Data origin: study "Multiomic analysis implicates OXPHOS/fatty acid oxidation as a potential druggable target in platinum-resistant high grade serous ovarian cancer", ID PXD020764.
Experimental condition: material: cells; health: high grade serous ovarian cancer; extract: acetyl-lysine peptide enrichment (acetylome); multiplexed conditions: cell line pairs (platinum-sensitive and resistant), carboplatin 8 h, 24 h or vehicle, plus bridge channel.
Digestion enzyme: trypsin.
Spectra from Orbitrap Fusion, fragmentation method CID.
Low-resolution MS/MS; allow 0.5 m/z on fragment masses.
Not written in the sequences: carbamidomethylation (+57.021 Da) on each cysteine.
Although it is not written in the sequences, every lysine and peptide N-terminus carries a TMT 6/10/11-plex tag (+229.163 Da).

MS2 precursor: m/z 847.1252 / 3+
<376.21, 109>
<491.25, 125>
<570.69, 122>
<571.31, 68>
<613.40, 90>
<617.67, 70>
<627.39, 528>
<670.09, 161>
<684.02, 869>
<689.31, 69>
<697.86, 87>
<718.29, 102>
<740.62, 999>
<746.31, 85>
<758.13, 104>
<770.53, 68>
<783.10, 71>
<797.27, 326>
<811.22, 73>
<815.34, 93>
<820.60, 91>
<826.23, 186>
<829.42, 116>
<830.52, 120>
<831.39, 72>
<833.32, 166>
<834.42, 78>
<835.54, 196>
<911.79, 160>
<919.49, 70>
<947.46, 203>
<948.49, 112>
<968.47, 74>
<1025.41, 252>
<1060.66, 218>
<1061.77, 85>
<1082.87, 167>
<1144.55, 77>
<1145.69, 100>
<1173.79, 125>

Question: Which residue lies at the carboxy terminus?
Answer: Lysine, symbol K.

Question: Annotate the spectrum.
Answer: 376.21 = y1 +K; 491.25 = y2 +D; 718.29 = y4 +NL; 833.32 = y5 +D; 947.46 = y6 +N; 1060.66 = y7 +I; 1173.79 = y8 +I; 758.13 = y11 2+ +DLI; 1025.41 = b6; 570.69 = b7 2+ +D; 627.39 = b8 2+ +L; 684.02 = b9 2+ +I; 740.62 = b10 2+ +I; 797.27 = b11 2+ +I; 911.79 = b13 2+ +ND; 968.47 = b14 2+ +N; 1082.87 = b16 2+ +LD; 815.34 = y5-H2O; 834.42 = y5 iso1; 948.49 = y6 iso1; 1061.77 = y7 iso1

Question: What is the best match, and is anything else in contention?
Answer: AYNHYFDLIIINDNLDK
Match confidence: almost certain
Also possible: nothing close

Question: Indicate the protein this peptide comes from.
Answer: Protein PALS2 (PALS2, Q9NZW5), residues 499 to 515.

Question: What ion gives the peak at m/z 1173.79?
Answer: m/z 1173.79 is due to y8, that is, the last 8 residues (IINDNLDK), charge 1+.

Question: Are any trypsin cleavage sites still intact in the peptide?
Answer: The peptide contains none.